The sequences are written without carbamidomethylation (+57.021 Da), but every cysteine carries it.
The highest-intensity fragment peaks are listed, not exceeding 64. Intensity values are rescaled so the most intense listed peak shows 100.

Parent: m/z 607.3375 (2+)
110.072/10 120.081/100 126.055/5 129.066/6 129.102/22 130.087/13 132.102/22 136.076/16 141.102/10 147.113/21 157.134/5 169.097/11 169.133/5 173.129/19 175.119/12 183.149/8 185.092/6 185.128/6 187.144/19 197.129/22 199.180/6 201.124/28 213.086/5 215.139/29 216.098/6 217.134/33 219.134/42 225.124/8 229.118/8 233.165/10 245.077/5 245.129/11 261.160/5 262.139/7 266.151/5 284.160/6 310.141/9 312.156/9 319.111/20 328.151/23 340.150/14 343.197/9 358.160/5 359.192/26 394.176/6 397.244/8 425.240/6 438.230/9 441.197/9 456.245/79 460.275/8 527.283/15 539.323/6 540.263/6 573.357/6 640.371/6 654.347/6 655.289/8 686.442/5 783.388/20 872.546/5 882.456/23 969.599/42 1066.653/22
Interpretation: KVDPVDEVLSL (prob. 99%)
Mods: none
Elemental formula: C54H92N12O19
Monoisotopic mass: 1212.6602 Da
Mass error: +0.2 ppm
Share of listed intensity explained: 17%
Bonds covered: 7 of 10
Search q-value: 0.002
Source protein: Nuclear valosin-containing protein-like (LOC118267430, A0A2H1WAY0)
Protein positions: 517-527
Termini: one end was not made by the enzyme
Annotated peaks: [(132.102, "y1"), (201.124, "y2-H2O"), (219.134, "y2"), (261.160, "b5-H2O 2+"), (343.197, "b3"), (539.323, "b5"), (654.347, "b6"), (783.388, "b7"), (882.456, "b8")]

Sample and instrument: The study covers Spodoptera frugiperda and Trichoplusia ni. Protease for the digest: trypsin. Peaks come from MaxQuant's processed lists, in which most multiply charged fragments are given as 1+.